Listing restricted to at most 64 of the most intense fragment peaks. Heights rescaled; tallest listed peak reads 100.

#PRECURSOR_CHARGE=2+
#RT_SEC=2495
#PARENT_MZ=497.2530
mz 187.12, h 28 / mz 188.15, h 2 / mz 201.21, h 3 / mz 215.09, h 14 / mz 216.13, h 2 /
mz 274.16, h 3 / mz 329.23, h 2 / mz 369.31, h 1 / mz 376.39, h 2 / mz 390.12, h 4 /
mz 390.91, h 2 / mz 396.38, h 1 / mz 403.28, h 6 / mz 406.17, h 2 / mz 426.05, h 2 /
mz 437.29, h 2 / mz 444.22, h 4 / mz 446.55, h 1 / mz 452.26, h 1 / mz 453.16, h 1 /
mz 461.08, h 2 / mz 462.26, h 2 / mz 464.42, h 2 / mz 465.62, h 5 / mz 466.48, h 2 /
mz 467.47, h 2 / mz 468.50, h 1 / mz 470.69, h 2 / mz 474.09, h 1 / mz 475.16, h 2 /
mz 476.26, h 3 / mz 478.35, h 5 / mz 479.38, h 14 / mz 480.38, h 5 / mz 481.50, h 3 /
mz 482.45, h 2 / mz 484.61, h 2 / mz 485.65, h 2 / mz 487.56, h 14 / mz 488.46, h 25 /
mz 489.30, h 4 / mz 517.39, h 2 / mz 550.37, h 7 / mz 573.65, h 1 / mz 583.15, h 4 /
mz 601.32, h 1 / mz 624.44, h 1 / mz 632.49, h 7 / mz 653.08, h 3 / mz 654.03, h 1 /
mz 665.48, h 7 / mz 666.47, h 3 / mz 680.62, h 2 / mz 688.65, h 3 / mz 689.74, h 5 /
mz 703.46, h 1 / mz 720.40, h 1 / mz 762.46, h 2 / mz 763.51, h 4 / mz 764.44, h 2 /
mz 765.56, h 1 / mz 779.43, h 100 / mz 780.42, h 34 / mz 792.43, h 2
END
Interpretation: TINDFEVR (prob. 99%)
Molecular formula: C43H68N12O15
Error: -1.3 ppm
Explained intensity: 61%
Order not fixed by the main ion series: T1-I2, V7-R8
Peak identities:
187.12: a2+
215.09: b2+
274.16: y2+
329.23: b3+
403.28: y3+
444.22: b4+
488.46: precursor-H2O++
550.37: y4+
665.48: y5+
666.47: y5+ isotope
779.43: y6+
780.42: y6+ isotope

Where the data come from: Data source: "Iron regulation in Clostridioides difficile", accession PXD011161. The sample originates from Clostridioides difficile 050-P50-2011. Recorded for this sample: material: cells (cytoplasmic proteome); genotype: wild type; treatment: high iron; dose: 15 µM iron; time: exponential growth phase; medium: Clostridium difficile minimal medium (CDMM). Digestion was done with trypsin. Acquisition details: instrument LTQ Orbitrap Elite, fragmentation CID. MS2 resolution: low (0.5 m/z tolerance).